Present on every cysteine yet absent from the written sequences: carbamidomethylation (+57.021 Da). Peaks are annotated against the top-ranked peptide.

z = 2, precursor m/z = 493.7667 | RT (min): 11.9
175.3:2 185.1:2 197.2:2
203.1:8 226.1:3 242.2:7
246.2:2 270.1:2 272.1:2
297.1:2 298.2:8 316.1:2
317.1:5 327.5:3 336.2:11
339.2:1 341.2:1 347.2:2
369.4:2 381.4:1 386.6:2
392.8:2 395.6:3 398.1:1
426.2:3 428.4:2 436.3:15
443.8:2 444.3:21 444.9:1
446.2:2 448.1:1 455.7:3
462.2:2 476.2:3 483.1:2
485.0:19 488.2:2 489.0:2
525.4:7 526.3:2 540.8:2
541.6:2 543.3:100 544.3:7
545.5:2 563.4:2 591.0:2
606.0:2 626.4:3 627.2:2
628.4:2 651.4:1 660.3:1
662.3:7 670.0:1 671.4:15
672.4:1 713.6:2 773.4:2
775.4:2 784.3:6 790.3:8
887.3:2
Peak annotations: 317.1: y3, 446.2: y4, 543.3: y5, 671.4: y6, 336.2: y6(2+), 392.8: y7(2+), 436.3: y8(2+), 203.1: b2, 444.3: b4, 185.1: b2-18, 298.2: b3-18, 426.2: b4-18, 485.0: prec-18(2+), 544.3: y5 M+1, 672.4: y6 M+1
Suggested sequence: N(deam)SLKPEAAR (near certain, 99%)
Chemical formula: C41H71N13O15
Theoretical neutral mass: 985.5193 Da
Bonds covered: 6 of 8
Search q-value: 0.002
Source protein: Thimet oligopeptidase (Thop1, Q8C1A5)
Residues: 132-140
Protein's organism: Mus musculus
Neutral mass: 985.519 Da
Stretches of unproven order: A7-R9

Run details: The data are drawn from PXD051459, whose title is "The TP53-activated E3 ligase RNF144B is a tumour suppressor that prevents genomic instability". Species: Mus musculus. The protein sample was treated with trypsin for digestion. Instrument: Orbitrap Eclipse; fragmentation: HCD. Expect fragment mass errors of up to 0.5 m/z.